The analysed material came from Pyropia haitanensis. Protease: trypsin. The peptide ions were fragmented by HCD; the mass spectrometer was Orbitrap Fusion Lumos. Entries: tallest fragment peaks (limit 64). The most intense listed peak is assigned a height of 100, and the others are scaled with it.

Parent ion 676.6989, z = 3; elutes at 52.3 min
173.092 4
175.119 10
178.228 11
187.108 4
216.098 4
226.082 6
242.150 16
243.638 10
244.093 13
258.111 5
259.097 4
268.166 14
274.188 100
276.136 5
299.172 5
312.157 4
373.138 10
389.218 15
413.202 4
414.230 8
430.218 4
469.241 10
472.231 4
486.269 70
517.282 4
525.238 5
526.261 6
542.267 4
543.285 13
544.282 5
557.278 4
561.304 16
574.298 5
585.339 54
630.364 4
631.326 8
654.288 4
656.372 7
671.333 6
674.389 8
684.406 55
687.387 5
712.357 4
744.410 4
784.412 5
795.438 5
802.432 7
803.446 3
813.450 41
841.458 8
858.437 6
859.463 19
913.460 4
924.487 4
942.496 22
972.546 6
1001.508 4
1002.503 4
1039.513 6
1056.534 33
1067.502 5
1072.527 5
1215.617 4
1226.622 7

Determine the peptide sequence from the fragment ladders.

The neutral mass is 2027.075 Da for the 3+ precursor at m/z 676.6989.

y ladder, starting at 19.018 for water plus a proton, read from the C-terminus:
y1 175.119: +156.101 = R
y2 274.188: +99.069 = V
y3 389.218: +115.030 = D
y4 486.269: +97.051 = P
y5 585.339: +99.070 = V
y6 684.406: +99.067 = V
y7 813.450: +129.044 = E
y8 942.496: +129.046 = E
y9 1056.534: +114.038 = N
y11 1226.622: +170.088 = possibly A + V, or G + L/I (order not shown)
Intact peptide (MH+) less the final y ion: 801.46 = residues left unassigned

b series, N-terminal end first, starting from the mass of a proton (1.007):
b2 173.092: +172.085 = possibly A + T (order not shown)
b4 414.230: +241.138 = possibly L/I + Q (order not shown)
b5 561.304: +147.074 = F
b6 674.389: +113.085 = L/I
b7 802.432: +128.043 = Q
b8 859.463: +57.031 = G
b9 972.546: +113.083 = L/I
b11 1215.617: +243.071 = possibly D + Q, or E + N (order not shown)

So far the sequence reads {172.085}{241.138}FLQGLNEEVVPDVR, with masses in place of the unread parts. I and L are not distinguished.

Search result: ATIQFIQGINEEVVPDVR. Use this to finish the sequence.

Gap 172.085 -> AT (172.085)
Gap 241.138 -> IQ (241.143)
Total: 2027.069 Da calculated, 2027.075 Da from the precursor.

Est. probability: 0.99
Labelled peaks: 274.188 = y2; 486.269 = y4; 684.406 = y6; 585.339 = y5; 813.450 = y7; 1056.534 = y9; 942.496 = y8; 859.463 = b8; 561.304 = b5; 242.150 = internal-IQ; 389.218 = y3; 268.166 = b3-H2O; 244.093 = internal-NE; 543.285 = b5-H2O; 243.638 = y4^2; 175.119 = y1; 469.241 = y4-NH3; 373.138 = internal-NEE; 414.230 = b4; 841.458 = b8-H2O; 674.389 = b6; 656.372 = b6-H2O; 802.432 = b7; 1226.622 = y11; 972.546 = b9; 1039.513 = y9-NH3; 226.082 = internal-NE-H2O; 795.438 = y7-H2O; 299.172 = internal-IQG; 544.282 = b5-NH3; 276.136 = internal-QF; 312.157 = internal-VPD; 173.092 = b2; 924.487 = y8-H2O; 1215.617 = b11; 216.098 = internal-NE-CO